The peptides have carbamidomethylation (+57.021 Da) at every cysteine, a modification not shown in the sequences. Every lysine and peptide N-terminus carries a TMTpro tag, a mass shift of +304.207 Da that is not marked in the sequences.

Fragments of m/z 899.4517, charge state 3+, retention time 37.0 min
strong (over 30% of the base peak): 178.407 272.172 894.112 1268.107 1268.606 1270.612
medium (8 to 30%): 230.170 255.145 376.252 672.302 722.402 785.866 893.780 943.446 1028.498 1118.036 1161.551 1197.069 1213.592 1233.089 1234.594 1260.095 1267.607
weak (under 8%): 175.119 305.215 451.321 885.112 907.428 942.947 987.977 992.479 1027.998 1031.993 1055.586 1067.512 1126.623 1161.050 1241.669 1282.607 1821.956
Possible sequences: no confident match

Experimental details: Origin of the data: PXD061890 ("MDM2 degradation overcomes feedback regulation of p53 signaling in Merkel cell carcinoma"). Organism of origin: Homo sapiens. Cleavage enzyme: trypsin. The measurements used Orbitrap Fusion Lumos as the mass spectrometer and HCD for fragmentation.